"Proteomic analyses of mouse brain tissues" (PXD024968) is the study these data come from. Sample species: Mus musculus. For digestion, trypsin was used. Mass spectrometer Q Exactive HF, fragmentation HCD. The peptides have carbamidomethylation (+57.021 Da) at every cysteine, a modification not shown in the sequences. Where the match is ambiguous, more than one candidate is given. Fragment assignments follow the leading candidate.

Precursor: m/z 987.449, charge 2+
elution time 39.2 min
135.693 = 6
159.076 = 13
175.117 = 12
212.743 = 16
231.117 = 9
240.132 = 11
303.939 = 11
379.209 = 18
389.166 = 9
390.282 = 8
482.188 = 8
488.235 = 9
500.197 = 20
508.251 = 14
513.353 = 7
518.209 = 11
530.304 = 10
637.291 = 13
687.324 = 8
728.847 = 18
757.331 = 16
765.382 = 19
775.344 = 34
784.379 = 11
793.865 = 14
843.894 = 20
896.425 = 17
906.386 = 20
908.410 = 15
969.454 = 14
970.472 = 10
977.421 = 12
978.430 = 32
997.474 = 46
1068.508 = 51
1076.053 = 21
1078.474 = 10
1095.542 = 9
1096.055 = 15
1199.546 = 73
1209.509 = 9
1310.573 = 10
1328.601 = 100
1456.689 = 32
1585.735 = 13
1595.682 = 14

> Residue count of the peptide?
Residues: 17.

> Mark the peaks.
{"y1": 175.117, "y3": 379.209, "y4": 508.251, "y5": 637.291, "y6": 765.382, "y7": 896.425, "y8": 997.474, "y9": 1068.508, "y10": 1199.546, "y11": 1328.601, "y12": 1456.689, "y12++": 728.847, "y13": 1585.735, "y14++": 843.894, "y15++": 908.410, "b2": 159.076, "b4": 389.166, "b5": 518.209, "b7": 775.344, "b8": 906.386, "b9": 977.421, "b10": 1078.474, "b11": 1209.509, "b14": 1595.682, "y11-H2O": 1310.573, "b5-H2O": 500.197, "b7-H2O": 757.331, "p-H2O++": 978.430, "int. ETEK": 488.235}

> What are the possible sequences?
SAETEKEMATMKEEFGR (high, 99%)

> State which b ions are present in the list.
b2, b4, b5, b7, b8, b9, b10, b11 and b14.